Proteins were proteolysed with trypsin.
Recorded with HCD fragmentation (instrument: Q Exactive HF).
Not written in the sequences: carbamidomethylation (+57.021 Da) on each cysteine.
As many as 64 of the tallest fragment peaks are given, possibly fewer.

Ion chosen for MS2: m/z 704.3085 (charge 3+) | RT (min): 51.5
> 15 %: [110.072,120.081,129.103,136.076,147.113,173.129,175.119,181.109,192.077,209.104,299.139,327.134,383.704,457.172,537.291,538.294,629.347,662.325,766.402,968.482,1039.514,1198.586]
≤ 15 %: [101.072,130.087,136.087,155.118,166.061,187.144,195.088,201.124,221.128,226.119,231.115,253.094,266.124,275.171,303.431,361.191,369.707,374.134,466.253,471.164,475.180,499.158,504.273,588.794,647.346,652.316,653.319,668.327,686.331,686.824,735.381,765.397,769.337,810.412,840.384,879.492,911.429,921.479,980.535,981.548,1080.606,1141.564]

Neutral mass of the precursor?
From (m/z − 1.00728) × 3 we get 2109.904 Da.

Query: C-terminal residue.
Lysine (K)

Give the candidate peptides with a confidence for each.
[Gln->pyro-Glu]-QDFTVMDDHAGTYGTGERK
Reliability: 0.99

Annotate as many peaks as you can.
y1+ = 147.11, y6+ = 647.35, y7+ = 810.41, y9+ = 968.48, y10+ = 1039.51, y11++ = 588.79, y14++ = 769.34, b3+ = 374.13, b4+ = 475.18, y1-H2O+ = 129.10, y1-NH3+ = 130.09, b4-H2O+ = 457.17, internal-HAG = 266.12, internal-MDDH = 499.16, immonium Q = 101.07, immonium H = 110.07, immonium F = 120.08, immonium Y = 136.08
Likely interfering peptide: YYVTIIDAPGHR (2+, m/z 702.87): y1+ = 175.12, b2+ = 327.13, y4+ = 466.25, y5+ = 537.29, y6+ = 652.32, y7+ = 765.40